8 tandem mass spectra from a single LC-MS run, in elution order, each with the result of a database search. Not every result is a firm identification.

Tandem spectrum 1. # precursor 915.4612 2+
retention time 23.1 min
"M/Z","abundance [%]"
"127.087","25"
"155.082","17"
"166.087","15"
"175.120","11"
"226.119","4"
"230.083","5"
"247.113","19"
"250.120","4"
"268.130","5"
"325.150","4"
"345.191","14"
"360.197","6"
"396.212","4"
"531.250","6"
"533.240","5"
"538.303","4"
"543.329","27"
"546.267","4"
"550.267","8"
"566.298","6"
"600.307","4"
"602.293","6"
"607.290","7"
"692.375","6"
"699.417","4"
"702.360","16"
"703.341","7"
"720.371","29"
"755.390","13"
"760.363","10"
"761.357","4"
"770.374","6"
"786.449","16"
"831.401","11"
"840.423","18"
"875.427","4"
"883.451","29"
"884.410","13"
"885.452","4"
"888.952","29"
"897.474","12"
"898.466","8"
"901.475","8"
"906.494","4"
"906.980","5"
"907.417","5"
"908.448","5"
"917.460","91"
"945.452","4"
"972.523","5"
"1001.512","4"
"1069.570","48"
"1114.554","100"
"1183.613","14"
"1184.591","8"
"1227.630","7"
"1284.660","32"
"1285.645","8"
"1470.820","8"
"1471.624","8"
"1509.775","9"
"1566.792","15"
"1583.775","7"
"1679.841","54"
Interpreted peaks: 175.120 y1 +R, 543.329 y5, 699.417 y6 +K(+27.99), 786.449 y7 +S, 901.475 y8 +D, 972.523 y9 +A, 1069.570 y10 +P, 1183.613 y11 +N, 1284.660 y12 +T, 247.113 b2 +VM(+15.99), 360.197 b3 +L, 546.267 b5 +GE, 761.357 b7 +TN, 1566.792 y15-17
ID: VM(+15.99)LGETNPADSK(+27.99)PGTIR (good)

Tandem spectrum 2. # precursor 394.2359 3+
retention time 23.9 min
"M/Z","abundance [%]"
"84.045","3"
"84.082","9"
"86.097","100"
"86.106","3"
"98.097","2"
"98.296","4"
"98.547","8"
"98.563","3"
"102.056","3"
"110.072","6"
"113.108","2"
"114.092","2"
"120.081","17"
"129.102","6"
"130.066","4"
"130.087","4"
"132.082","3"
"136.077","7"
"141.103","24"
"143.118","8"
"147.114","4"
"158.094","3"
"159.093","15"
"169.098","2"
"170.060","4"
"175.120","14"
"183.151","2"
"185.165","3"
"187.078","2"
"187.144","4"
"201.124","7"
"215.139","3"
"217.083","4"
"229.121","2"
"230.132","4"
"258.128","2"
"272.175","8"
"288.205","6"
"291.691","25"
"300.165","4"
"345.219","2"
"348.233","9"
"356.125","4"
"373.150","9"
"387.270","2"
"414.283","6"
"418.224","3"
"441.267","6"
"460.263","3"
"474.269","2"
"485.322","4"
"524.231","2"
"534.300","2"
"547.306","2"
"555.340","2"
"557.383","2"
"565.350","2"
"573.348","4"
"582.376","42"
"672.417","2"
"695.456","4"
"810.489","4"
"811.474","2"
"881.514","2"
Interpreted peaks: 175.120 y1 +R, 414.283 y3 +PK(+14.02), 485.322 y4 +A, 582.376 y5 +P, 291.691 y5^2+, 695.456 y6 +I, 348.233 y6^2+, 810.489 y7 +D, 881.514 y8 +A, 441.267 y8^2+, 534.300 y9^2+ +W, 300.165 b2 +IW, 158.094 y1-17, 565.350 y5-17, 272.175 a2, 141.103 internal PA-28, 169.098 internal PA, 201.124 internal DI-28, 229.121 internal DI, 373.150 internal WAD, 86.097 immonium L/I, 159.093 immonium W
ID: IWADIPAPK(+14.02)R (good)

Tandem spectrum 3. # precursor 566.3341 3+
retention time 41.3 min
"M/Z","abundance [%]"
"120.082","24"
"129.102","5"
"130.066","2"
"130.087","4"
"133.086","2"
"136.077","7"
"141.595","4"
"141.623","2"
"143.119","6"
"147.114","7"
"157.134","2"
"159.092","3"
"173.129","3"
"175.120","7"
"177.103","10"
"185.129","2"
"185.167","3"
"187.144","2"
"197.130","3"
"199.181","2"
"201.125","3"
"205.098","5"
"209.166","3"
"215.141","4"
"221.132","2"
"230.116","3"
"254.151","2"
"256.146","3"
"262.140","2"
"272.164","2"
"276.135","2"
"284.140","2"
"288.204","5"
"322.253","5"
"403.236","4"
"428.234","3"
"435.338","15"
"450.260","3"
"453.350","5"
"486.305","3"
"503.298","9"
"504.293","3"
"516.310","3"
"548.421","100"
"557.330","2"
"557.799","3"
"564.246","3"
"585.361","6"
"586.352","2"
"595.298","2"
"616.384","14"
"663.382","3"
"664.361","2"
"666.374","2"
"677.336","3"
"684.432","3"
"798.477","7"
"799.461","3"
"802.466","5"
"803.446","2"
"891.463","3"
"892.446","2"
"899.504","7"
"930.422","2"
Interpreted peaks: 175.120 y1 +R, 503.298 y4 +TQV, 616.384 y5 +L, 802.466 y6 +W, 899.504 y7 +P, 450.260 y7^2+, 272.164 b2 +EK(+14.02), 585.361 b5 +TLV, 684.432 b6 +V, 798.477 b7 +N, 254.151 b2-18, 159.092 immonium W
ID: EK(+14.02)TLVVNPWLTQVR (fair); alternatively E(+14.02)KTLVVNPWLTQVR (speculative)

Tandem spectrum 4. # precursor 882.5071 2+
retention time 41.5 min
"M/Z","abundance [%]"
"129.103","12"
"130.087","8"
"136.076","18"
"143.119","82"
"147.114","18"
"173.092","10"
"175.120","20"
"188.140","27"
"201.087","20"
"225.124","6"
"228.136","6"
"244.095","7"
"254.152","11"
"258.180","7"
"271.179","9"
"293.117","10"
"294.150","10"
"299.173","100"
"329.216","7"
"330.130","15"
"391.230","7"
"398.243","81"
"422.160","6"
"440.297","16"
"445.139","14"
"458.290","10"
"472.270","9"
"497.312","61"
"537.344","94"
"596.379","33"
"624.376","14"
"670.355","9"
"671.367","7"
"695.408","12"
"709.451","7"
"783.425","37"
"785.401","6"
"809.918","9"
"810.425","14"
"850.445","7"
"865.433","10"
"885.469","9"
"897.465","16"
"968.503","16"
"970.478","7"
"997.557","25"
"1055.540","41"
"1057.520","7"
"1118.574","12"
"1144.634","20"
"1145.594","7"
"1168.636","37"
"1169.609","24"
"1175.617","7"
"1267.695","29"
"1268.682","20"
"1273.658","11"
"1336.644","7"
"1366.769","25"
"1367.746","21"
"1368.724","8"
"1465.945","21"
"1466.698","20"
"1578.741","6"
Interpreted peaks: 147.114 y1 +K, 440.297 y4 +PPV, 537.344 y5 +P, 624.376 y6 +S, 695.408 y7 +A, 810.425 y8 +D, 897.465 y9 +S, 968.503 y10 +A, 1055.540 y11 +S, 1168.636 y12 +L, 1267.695 y13 +V, 1366.769 y14 +V, 299.173 b2 +(+57.02)-IQ, 398.243 b3 +V, 497.312 b4 +V, 596.379 b5 +V, 709.451 b6 +L, 129.103 y1-18, 130.087 y1-17, 143.119 a1, 271.179 a2, 228.136 internal QV
ID: (+57.02)-IQVVVLSASDASPPPVK (fair)

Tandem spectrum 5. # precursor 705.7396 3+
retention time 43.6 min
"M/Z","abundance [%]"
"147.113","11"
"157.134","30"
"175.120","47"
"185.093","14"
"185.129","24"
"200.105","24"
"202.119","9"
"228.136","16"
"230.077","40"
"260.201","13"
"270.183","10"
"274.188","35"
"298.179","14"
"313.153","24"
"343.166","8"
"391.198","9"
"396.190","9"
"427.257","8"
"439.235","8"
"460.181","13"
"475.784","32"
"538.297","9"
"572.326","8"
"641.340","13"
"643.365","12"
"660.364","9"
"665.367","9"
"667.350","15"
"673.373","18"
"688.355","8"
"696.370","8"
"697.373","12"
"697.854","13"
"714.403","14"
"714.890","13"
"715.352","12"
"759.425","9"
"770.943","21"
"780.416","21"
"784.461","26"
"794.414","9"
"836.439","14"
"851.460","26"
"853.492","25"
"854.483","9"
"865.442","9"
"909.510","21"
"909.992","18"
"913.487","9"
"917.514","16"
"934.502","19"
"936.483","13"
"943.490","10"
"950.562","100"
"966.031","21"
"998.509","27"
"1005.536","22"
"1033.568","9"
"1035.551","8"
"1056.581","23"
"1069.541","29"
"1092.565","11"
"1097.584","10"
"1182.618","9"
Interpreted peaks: 147.113 y1 +K, 260.201 y2 +I, 714.403 y12^2+, 770.943 y13^2+ +I, 909.510 y15^2+ +NY, 966.031 y16^2+ +L, 185.129 b2 +AI, 759.425 b7, 157.134 a2
ID: AILNYIASK(+14.02)YNLYGK(+14.02)DIK (speculative); alternatively AILNYIASK(+14.02)YNLYGKD(+14.02)IK (speculative); alternatively AILNYIASKYNLYGK(+14.02)D(+14.02)IK (speculative)

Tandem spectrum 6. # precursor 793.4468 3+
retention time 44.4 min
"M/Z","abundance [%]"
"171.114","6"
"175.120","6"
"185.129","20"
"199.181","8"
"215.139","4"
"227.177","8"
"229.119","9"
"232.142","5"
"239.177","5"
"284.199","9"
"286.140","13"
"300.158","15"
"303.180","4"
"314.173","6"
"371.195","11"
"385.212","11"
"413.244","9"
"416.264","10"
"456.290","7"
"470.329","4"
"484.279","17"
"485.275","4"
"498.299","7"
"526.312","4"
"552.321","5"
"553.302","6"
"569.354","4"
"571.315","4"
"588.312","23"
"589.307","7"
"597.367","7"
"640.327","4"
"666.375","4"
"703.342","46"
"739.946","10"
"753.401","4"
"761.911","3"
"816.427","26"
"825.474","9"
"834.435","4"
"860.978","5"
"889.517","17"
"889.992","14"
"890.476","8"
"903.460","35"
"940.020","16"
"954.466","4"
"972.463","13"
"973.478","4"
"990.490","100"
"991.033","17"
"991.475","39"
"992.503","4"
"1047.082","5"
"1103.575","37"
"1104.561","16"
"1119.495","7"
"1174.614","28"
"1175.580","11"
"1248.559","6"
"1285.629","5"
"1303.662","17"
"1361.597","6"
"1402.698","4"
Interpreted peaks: -
ID: no confident match

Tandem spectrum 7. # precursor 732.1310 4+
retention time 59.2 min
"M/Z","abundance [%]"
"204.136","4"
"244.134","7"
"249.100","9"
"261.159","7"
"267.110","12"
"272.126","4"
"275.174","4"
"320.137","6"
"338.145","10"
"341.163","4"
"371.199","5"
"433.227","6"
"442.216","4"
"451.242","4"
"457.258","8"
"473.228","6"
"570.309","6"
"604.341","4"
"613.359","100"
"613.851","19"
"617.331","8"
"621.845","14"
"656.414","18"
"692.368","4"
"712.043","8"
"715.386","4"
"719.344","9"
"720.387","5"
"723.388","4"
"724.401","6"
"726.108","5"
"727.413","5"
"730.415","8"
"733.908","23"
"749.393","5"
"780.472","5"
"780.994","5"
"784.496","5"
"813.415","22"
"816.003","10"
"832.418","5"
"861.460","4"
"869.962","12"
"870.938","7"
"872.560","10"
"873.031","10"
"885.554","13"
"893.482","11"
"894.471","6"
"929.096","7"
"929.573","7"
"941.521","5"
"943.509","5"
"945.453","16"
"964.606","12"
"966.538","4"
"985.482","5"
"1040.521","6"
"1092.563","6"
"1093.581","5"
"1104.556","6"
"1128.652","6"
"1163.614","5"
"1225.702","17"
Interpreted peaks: 204.136 y2 +GK, 275.174 y3 +A, 617.331 y6 +NEV, 730.415 y7 +L, 893.482 y8 +Y, 1040.521 y9 +M(+15.99), 813.415 b15^2+, 869.962 b16^2+ +L
ID: VTNVK(+14.02)DGTTHQTSLELFM(+15.99)YLNEVAGK (speculative); alternatively VTNVKDGTTHQTSLE(+14.02)LFM(+15.99)YLNEVAGK (speculative); alternatively VTNVKD(+14.02)GTTHQTSLELFM(+15.99)YLNEVAGK (speculative)

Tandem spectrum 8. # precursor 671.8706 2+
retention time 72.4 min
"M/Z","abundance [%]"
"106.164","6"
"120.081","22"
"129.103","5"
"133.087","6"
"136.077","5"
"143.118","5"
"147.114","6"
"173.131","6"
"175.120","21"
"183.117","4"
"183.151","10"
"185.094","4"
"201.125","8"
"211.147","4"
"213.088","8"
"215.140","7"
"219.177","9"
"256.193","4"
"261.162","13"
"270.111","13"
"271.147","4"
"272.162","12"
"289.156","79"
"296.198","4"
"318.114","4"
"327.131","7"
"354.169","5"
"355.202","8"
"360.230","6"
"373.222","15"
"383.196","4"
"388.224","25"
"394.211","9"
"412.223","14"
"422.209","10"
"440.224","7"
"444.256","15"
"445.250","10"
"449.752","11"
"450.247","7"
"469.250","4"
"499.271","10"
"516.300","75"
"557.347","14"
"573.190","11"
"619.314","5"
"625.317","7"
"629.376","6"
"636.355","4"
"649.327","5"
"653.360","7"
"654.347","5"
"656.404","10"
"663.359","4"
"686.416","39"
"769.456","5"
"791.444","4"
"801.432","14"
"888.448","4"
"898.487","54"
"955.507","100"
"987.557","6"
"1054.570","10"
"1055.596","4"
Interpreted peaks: 175.120 y1 +R, 516.300 y4 +PIM, 629.376 y5 +I, 801.432 y7 +DG, 898.487 y8 +P, 449.752 y8^2+, 955.507 y9 +G, 1054.570 y10 +V, 289.156 b2 +(+27.99)-FL, 388.224 b3 +V, 445.250 b4 +G, 499.271 y4-17, 469.250 y9-18^2+, 271.147 b2-18, 261.162 a2, 360.230 a3, 663.359 prec-17^2+, 183.151 internal IP-28, 185.094 internal PD-28, 211.147 internal IP, 213.088 internal PD, 270.111 internal GPD, 327.131 internal GPDG, 383.196 internal PDGI, 120.081 immonium F
ID: (+27.99)-FLVGPDGIPIMR (good)

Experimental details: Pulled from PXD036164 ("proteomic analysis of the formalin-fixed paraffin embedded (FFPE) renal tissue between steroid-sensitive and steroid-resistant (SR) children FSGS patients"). Organism: Homo sapiens. Experimental condition: material: kidney biopsy, formalin-fixed paraffin-embedded; clinical group: focal segmental glomerulosclerosis (children). Proteins were cut into peptides with trypsin. Instrument and fragmentation method: Q Exactive HF, HCD.